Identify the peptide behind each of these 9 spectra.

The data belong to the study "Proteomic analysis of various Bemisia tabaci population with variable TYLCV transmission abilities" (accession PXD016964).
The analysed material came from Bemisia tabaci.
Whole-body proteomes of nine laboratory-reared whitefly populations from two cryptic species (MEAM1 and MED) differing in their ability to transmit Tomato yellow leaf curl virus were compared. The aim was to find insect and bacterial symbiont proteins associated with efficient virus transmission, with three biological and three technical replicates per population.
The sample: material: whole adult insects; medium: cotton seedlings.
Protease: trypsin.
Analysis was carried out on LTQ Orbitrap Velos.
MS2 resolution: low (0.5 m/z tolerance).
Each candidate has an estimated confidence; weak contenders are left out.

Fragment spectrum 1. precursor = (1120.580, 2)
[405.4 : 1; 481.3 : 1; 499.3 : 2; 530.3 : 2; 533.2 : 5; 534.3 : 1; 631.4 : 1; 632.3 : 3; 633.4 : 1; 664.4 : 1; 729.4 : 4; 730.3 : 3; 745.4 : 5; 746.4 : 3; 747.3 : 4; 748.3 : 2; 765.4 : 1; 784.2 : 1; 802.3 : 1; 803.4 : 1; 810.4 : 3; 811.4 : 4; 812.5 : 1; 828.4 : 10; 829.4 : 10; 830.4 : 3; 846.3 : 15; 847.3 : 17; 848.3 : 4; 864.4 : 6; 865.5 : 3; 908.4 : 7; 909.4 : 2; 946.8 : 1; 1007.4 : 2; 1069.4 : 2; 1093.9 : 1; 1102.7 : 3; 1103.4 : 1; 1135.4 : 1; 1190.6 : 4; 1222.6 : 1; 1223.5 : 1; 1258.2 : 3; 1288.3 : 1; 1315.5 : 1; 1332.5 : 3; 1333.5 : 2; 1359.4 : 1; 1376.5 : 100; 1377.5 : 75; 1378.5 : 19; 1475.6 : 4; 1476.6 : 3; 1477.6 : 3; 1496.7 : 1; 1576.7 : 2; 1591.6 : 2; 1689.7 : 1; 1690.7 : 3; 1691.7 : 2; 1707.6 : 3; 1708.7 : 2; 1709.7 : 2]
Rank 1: TFVTTNTVPGSQVYLVQETR
ID confidence: 99%
Fragment matches:
- 1376.5: y12
- 1377.5: y12+i
- 847.3: b8-NH3
- 846.3: b8-H2O
- 908.4: y7
- 864.4: b8
- 533.2: y4
- 745.4: y6
- 848.3: b8-NH3+i
- 1475.6: y13
- 747.3: b7-H2O
- 729.4: y13-H2O^2
- 1476.6: y13+i
- 632.3: y5
- 1332.5: b13
- 865.5: b8+i
- 746.4: y6+i
- 1707.6: b16
- 1333.5: b13+i
- 1708.7: b16+i
- 1007.4: y8
- 909.4: y7+i
- 534.3: y4+i
- 633.4: y5+i

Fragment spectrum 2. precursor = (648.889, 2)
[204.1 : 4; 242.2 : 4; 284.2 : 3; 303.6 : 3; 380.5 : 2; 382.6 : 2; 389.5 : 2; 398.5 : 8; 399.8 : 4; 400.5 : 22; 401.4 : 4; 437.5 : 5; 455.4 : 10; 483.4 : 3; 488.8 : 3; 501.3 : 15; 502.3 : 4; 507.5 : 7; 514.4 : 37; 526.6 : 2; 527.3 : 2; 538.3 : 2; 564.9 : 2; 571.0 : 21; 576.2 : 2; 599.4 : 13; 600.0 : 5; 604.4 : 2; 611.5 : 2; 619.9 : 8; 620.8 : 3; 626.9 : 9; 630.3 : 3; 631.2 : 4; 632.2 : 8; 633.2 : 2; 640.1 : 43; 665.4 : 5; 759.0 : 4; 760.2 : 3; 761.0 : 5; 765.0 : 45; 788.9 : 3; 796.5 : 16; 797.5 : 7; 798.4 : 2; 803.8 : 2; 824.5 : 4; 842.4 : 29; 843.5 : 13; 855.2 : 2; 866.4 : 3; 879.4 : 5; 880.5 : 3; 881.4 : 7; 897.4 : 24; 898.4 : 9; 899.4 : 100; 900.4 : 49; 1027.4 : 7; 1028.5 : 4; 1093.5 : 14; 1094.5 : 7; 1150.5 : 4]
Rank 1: VGLKGPLMTPVGK
ID confidence: 99%
Fragment matches:
- 899.4: y9
- 900.4: y9+i
- 640.1: p-H2O^2
- 514.4: y10^2
- 842.4: y8
- 897.4: b9
- 400.5: y4
- 571.0: y11^2
- 796.5: b8
- 501.3: y5
- 1093.5: b11
- 843.5: y8+i
- 599.4: y12^2
- 455.4: b5
- 898.4: b9+i
- 398.5: b4 or b8^2
- 632.2: y6
- 1027.4: y10
- 881.4: y9-H2O
- 797.5: b8+i
- 1094.5: b11+i
- 665.4: b7
- 879.4: b9-H2O
- 401.4: y4+i
- 242.2: a3
- 502.3: y5+i
- 1150.5: b12
- 204.1: y2
- 824.5: y8-H2O
- 1028.5: y10+i
- 633.2: y6+i

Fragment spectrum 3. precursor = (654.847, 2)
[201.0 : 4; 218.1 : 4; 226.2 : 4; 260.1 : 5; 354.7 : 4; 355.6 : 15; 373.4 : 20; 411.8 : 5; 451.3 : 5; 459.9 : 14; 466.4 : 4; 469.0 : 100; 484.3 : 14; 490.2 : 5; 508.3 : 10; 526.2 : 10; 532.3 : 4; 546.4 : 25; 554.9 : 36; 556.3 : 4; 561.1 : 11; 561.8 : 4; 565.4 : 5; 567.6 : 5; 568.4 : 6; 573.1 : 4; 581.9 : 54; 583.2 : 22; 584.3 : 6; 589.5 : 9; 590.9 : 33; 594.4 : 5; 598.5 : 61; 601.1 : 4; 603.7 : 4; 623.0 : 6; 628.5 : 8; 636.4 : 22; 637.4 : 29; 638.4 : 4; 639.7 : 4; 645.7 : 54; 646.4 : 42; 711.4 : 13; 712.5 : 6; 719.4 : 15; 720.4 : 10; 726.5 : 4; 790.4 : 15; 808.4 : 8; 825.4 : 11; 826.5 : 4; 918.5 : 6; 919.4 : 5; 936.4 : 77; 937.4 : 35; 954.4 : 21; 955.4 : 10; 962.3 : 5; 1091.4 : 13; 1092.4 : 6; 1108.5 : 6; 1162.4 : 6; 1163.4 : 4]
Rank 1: ISGDPQKVEHAK
ID confidence: 99%
Fragment matches:
- 469.0: y8^2
- 936.4: y8
- 598.5: y11^2 or b6
- 581.9: b11^2
- 645.7: p-H2O^2
- 554.9: y10^2
- 937.4: y8+i
- 583.2: y5
- 954.4: b9
- 373.4: b4
- 459.9: y8-H2O^2
- 484.3: y4
- 1091.4: b10
- 711.4: y6
- 825.4: b8
- 526.2: y9^2
- 955.4: b9+i
- 589.5: y11-H2O^2
- 808.4: b8-NH3
- 1092.4: b10+i
- 1108.5: y10
- 918.5: y8-H2O
- 1162.4: b11
- 712.5: y6+i
- 584.3: y5+i
- 565.4: y5-H2O
- 726.5: b7
- 826.5: b8+i
- 1163.4: b11+i
- 218.1: y2

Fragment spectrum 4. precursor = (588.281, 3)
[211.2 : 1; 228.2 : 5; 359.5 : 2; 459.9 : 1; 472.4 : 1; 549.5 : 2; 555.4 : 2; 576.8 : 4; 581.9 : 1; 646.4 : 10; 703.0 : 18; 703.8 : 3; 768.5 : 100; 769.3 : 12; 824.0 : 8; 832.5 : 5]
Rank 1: VQMIEEDLERSEER
ID confidence: 90%
Fragment matches:
- 768.5: y12^2
- 703.0: y11^2
- 646.4: y10^2
- 228.2: b2
- 832.5: y13^2
- 549.5: y13-H2O^3
- 472.4: b4

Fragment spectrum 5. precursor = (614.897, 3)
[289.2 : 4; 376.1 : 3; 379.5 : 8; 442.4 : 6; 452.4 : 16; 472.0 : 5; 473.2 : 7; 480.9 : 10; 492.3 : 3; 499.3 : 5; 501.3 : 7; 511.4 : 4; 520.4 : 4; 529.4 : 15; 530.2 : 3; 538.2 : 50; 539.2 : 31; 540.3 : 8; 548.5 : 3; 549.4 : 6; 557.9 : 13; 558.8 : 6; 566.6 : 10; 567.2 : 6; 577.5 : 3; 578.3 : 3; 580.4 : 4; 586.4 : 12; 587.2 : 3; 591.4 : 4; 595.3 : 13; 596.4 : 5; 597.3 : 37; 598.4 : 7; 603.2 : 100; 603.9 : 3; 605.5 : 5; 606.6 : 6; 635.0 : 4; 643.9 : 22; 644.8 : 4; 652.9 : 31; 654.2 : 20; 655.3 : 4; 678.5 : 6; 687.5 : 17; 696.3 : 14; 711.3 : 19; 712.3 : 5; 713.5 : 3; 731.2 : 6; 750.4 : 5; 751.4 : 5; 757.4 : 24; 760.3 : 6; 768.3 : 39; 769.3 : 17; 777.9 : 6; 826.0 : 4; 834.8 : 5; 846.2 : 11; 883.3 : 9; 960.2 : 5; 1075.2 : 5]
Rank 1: NRDDDDDNDGGDSYNR
ID confidence: 99%
Fragment matches:
- 538.2: b9^2
- 768.3: y7
- 652.9: b12^2
- 643.9: b12-H2O^2
- 654.2: y5
- 711.3: y6
- 769.3: y7+i
- 687.5: b13-H2O^2
- 452.4: y3
- 529.4: b9-H2O^2
- 696.3: b13^2
- 595.3: b11^2
- 557.9: b10-H2O^2
- 586.4: b11-H2O^2
- 846.2: b7
- 480.9: b8^2
- 566.6: b10^2
- 883.3: y8
- 501.3: b4
- 731.2: b6
- 499.3: y9^2
- 712.3: y6+i
- 960.2: b8
- 834.8: b15^2
- 1075.2: b9
- 289.2: y2
- 655.3: y5+i

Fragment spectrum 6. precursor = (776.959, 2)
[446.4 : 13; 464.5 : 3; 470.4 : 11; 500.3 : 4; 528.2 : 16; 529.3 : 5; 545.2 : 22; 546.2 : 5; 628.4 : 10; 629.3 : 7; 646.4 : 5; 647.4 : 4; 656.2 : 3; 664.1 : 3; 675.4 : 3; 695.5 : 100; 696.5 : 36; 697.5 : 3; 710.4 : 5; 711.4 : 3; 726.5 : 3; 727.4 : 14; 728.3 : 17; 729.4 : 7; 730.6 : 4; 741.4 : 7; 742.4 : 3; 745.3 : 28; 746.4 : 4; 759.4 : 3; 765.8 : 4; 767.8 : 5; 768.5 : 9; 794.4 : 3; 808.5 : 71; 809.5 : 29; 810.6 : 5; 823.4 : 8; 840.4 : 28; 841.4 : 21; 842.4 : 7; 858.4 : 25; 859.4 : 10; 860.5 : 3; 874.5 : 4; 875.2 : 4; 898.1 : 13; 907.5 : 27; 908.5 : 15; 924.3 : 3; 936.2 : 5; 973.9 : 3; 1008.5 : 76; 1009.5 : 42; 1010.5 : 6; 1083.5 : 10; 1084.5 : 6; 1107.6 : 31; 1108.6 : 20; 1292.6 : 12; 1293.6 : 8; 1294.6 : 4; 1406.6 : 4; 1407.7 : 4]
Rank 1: LM(+15.99)NAVTVIPQPLLK
ID confidence: 99%
Fragment matches:
- 695.5: y6
- 1008.5: y9
- 808.5: y7
- 1009.5: y9+i
- 696.5: y6+i
- 1107.6: y10
- 809.5: y7+i
- 745.3: b7
- 840.4: b8-H2O
- 907.5: y8
- 858.4: b8
- 545.2: b5
- 1108.6: y10+i
- 728.3: b7-NH3
- 528.2: b5-NH3
- 908.5: y8+i
- 727.4: b7-H2O
- 446.4: b4
- 1292.6: y12
- 470.4: y4
- 859.4: b8+i
- 1083.5: b10
- 628.4: b6-H2O
- 729.4: b7-NH3+i
- 1084.5: b10+i
- 546.2: b5+i
- 646.4: b6
- 529.3: b5-NH3+i
- 746.4: b7+i
- 1406.6: b13
- 1407.7: b13+i

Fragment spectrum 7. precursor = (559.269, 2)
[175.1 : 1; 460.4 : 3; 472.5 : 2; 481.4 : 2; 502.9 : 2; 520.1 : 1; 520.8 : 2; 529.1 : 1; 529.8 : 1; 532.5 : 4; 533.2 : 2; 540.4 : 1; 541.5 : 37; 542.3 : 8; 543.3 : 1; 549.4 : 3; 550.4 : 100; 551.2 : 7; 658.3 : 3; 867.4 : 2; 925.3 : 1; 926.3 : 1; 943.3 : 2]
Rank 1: QREEDRER
ID confidence: 90%
Fragment matches:
- 550.4: p-H2O^2
- 658.3: b5
- 460.4: y3
- 175.1: y1
- 543.3: b4

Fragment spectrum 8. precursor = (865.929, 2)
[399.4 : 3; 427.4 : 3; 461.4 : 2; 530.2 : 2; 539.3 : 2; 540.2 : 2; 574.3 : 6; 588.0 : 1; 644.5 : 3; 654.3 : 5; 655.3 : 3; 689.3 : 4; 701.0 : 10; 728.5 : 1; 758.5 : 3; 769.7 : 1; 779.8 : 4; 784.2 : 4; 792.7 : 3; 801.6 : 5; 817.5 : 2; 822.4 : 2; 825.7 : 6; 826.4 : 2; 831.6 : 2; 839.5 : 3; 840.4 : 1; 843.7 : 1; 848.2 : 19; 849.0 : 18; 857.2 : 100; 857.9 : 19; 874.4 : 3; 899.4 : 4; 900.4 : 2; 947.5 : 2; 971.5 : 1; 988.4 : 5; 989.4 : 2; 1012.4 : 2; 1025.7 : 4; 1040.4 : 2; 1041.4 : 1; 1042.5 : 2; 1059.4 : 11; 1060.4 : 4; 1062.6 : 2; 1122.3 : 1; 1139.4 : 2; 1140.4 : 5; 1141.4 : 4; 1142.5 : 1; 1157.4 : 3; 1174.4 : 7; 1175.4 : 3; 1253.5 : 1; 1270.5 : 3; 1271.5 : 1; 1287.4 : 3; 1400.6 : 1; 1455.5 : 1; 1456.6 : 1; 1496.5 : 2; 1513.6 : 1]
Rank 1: QSDILDANGKDINEAK
ID confidence: 99%
Fragment matches:
- 857.9: p-NH3^2
- 1059.4: y10
- 701.0: y13^2
- 1174.4: y11
- 574.3: y5
- 1140.4: b11-NH3
- 654.3: b6-H2O
- 988.4: y9
- 1060.4: y10+i
- 1141.4: b11-NH3+i
- 689.3: y6
- 874.4: y8
- 1287.4: y12
- 1175.4: y11+i
- 758.5: y14^2
- 1496.5: b14-NH3
- 540.2: b5-NH3
- 530.2: y10^2
- 989.4: y9+i

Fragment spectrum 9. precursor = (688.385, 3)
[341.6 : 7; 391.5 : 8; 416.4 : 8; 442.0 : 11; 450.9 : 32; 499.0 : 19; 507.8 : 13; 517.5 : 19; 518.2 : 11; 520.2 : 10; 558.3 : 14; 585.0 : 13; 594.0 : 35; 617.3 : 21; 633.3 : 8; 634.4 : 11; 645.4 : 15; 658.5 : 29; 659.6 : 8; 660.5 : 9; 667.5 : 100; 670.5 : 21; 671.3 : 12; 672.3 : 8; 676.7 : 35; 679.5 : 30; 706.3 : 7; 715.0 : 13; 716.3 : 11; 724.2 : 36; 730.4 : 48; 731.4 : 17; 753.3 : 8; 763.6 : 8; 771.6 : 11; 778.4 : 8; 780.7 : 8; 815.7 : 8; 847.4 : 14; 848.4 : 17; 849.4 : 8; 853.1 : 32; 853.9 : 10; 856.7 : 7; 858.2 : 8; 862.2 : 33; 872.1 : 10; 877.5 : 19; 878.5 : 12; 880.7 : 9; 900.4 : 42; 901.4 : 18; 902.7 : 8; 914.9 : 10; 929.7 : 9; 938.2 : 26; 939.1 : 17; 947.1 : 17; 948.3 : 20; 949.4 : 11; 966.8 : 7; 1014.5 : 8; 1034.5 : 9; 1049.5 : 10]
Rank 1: VAAVYLIFATNPSAQTLQR
ID confidence: 90%
Fragment matches:
- 667.5: y12^2
- 730.4: b7
- 900.4: y8
- 724.2: y13^2
- 594.0: y11^2
- 862.2: y15^2
- 450.9: y8^2
- 617.3: b6
- 517.5: y4
- 877.5: b8
- 901.4: y8+i
- 731.4: b7+i
- 947.1: y17^2
- 645.4: y5
- 558.3: y10^2
- 507.8: y9^2
- 878.5: b8+i
- 716.3: y6
- 872.1: b17-H2O^2
- 1049.5: b10
- 1014.5: y9
- 780.7: y14^2
- 416.4: y3